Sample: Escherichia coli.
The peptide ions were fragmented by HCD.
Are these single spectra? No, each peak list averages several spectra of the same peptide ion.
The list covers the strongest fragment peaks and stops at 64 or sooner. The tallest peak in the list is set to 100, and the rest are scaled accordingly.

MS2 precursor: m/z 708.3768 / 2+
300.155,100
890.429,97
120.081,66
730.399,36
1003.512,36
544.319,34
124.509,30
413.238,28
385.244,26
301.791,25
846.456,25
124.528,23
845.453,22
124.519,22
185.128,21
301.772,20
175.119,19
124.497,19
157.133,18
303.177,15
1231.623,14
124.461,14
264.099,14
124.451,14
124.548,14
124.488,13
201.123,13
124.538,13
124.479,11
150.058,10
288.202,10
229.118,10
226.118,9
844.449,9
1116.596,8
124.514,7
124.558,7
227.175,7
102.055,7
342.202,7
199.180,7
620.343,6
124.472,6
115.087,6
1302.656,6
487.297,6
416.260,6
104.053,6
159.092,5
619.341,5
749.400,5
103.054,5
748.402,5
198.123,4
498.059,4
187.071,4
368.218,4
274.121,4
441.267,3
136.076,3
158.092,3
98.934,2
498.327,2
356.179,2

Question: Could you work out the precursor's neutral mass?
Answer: Using (m/z − 1.00728) × 2, the mass is 1414.739 Da.

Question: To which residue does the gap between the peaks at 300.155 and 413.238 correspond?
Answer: The distance between the peaks is 113.083, which fits the residue mass of leucine or isoleucine (L/I), 113.084.

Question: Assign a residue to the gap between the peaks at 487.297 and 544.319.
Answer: The residue mass of glycine (G) is 57.021, which matches the gap of 57.022.

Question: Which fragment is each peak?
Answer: 175.119: y1 +R | 303.177: y3 +GA | 416.260: y4 +I | 487.297: y5 +A | 544.319: y6 +G | 730.399: y7 +W | 890.429: y8 +C[Carbamidomethyl] | 1003.512: y9 +I | 1116.596: y10 +L | 1231.623: y11 +D | 1302.656: y12 +A | 185.128: b2 +IA | 300.155: b3 +D | 413.238: b4 +L | 158.092: y1-NH3 | 157.133: a2 | 385.244: a4 | 187.071: internal-AD | 199.180: internal-LI-CO | 201.123: internal-DL-CO | 227.175: internal-LI | 229.118: internal-DL | 274.121: internal-IC[Carbamidomethyl] | 342.202: internal-DLI | 159.092: imm(W)

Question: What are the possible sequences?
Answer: {"IADLIC[Carbamidomethyl]WGAIGAR": "confident, 99%"}

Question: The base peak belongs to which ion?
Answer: mz=300.155; ion=b3; description=the first 3 residues (IAD), charge 1+

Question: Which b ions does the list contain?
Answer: b2, b3 and b4.

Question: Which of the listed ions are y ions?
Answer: y1, y3, y4, y5, y6, y7, y8, y9, y10, y11 and y12.

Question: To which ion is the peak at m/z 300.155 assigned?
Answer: m/z 300.155 is assigned as b3, that is, the first 3 residues (IAD), charge 1+.